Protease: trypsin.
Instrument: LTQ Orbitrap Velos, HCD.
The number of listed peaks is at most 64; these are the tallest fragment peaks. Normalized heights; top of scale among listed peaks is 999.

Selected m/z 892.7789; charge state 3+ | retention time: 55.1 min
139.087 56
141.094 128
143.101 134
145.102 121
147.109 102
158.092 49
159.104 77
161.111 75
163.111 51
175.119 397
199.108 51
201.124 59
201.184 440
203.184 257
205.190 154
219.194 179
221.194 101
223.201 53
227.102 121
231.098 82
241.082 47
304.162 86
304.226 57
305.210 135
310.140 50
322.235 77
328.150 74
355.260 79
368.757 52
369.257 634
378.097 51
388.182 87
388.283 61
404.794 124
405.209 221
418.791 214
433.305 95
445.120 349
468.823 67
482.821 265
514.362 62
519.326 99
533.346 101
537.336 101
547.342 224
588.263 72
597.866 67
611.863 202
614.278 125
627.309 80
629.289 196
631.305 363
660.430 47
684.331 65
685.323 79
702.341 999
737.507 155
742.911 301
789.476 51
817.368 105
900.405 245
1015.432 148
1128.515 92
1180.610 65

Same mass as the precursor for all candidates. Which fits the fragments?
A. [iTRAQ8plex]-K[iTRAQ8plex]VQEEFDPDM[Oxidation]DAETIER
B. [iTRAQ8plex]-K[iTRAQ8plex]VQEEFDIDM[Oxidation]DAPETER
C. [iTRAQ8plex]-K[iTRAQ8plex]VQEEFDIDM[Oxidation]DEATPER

Option B: [iTRAQ8plex]-K[iTRAQ8plex]VQEEFDIDM[Oxidation]DAPETER. b and y ions that find a matching peak: 9 for A, 13 for B and 11 for C.

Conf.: 99%
Peaks accounted for: 158.092 y1-17 | 175.119 y1 | 199.108 internal PE-28 | 227.102 internal PE | 231.098 internal ET | 304.162 y2 | 305.210 tag ion | 310.140 internal PET-18 | 328.150 internal PET | 369.257 b1^2 | 378.097 internal DM[Oxidation]D | 388.182 y3-17 | 405.209 y3 | 418.791 b2^2 | 482.821 b3^2 | 547.342 b4^2 | 611.863 b5^2 | 614.278 y5-17 | 631.305 y5 | 684.331 y6-18 | 685.323 y6-17 | 702.341 y6 | 737.507 b1 | 742.911 b7^2 | 817.368 y7 | 900.405 y8-64 | 1015.432 y9-64 | 1128.515 y10-64